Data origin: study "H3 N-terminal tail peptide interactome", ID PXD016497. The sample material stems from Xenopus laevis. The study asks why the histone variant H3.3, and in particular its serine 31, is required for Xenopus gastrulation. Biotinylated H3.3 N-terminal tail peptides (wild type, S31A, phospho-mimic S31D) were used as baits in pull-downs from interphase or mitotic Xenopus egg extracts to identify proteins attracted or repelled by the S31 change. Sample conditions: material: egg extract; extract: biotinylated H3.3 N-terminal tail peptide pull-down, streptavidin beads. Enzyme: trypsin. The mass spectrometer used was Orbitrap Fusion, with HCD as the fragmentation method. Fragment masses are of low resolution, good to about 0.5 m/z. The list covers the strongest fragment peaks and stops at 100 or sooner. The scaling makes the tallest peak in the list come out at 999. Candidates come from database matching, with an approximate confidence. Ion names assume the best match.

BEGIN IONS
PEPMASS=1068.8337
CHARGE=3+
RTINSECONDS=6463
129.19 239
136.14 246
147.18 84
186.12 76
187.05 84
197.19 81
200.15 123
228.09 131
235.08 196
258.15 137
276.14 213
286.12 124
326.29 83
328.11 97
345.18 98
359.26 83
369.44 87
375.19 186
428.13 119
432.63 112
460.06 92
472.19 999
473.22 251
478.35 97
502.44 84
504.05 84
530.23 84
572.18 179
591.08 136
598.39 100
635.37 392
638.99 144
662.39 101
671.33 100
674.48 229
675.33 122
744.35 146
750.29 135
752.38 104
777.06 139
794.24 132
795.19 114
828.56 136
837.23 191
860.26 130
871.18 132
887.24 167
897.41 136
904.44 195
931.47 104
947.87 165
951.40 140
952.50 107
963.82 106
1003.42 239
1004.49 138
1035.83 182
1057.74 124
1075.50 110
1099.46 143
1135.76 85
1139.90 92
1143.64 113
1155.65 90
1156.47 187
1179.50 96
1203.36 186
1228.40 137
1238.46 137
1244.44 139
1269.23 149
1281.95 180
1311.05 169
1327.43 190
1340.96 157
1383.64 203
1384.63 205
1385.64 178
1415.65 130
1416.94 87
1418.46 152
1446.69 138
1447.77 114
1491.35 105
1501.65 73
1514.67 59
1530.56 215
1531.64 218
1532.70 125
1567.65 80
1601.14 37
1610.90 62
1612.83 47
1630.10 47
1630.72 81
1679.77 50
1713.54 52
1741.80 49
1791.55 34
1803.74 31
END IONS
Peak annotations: y_1 +K = 147.18; y_2 +E = 276.14; y_3 +V = 375.19; y_4 +P = 472.19; y_5 +Y = 635.37; y_6 +D = 750.29; y_9 +FN(+0.98)S = 1099.46; y_10 +G = 1156.47; y_12 +GN = 1327.43; y_13 +G = 1384.63; y_14 +F = 1531.64; y_15 +V = 1630.72; y_30 2+ = 1567.65; b_2 +AY = 235.08; b_7 = 662.39; b_9 +NQ = 904.44; b_10 +V = 1003.42; b_15 = 1446.69; b_28 2+ = 1415.65; y_2-H2O = 258.15; y_14-NH3 = 1514.67; y_15-H2O = 1612.83; y_16-NH3 = 1741.80; b_4-H2O = 345.18; b_17-H2O 2+ = 828.56; b_18-NH3 = 1803.74; y_7 or b_17 2+ = 837.23; immonium Y = 136.14; y_4 M+1 = 473.22; b_10 M+1 = 1004.49; y_13 M+1 = 1385.64; b_15 M+1 = 1447.77; y_14 M+1 = 1532.70
Peptide call: AYAGDIANQVASDAVQVFGGNGFN(+0.98)SDYPVEK
ID confidence: about even
Other possibilities: AYAGDIANQVASDAVQVFGGN(+0.98)GFNSDYPVEK - less likely
The site of the modification is ambiguous.
Observed mass: 3203.479 Da